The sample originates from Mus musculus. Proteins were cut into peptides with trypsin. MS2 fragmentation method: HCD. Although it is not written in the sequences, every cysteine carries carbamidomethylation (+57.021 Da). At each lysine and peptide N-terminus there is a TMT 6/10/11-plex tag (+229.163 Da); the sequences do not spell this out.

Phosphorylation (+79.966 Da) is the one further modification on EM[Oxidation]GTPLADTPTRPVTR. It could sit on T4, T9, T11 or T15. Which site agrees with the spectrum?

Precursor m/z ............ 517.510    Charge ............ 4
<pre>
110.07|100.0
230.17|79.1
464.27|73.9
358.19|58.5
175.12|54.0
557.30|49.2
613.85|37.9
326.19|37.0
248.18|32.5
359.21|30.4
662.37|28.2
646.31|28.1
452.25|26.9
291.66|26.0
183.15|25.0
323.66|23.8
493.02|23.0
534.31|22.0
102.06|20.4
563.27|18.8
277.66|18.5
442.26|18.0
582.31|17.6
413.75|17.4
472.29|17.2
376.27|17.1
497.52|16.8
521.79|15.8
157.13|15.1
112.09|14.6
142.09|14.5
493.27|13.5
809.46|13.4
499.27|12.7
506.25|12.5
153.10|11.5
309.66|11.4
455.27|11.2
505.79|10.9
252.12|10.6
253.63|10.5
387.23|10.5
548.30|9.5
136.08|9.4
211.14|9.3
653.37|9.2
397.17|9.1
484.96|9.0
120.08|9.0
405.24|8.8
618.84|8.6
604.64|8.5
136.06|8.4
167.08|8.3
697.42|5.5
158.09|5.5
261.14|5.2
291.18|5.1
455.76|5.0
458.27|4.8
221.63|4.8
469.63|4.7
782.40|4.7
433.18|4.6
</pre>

Result: site T4, EM[Oxidation]GT[Phospho]PLADTPTRPVTR. y8²⁺ at 464.27, y10²⁺ at 557.30 and y11²⁺ at 613.85: consistent with T4, not with T9. Putting the modification on T4 matches y8²⁺ at 464.27, y10²⁺ at 557.30 and y11²⁺ at 613.85; putting it on T11 does not. What is seen for y8²⁺ at 464.27, y10²⁺ at 557.30 and y11²⁺ at 613.85 fits T4 and does not fit T15.

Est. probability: 99%
Fragment ions:
102.06	immonium E
112.09	immonium R-NH3
158.09	y1-NH3
175.12	y1
230.17	tag ion
359.21	b1
405.24	y7-NH3²⁺
413.75	y7²⁺
455.27	y4-NH3
455.76	y8-NH3²⁺
464.27	y8²⁺
472.29	y4
493.02	p-H3PO4⁴⁺
493.27	p-H3PO4⁴⁺ 13C
499.27	b3-CH4SO
506.25	b2
521.79	y9²⁺
548.30	y10-H2O²⁺
557.30	y10²⁺
563.27	b3
613.85	y11²⁺
646.31	b4-H3PO4
653.37	y12-H2O²⁺
662.37	y12²⁺
809.46	y7-NH3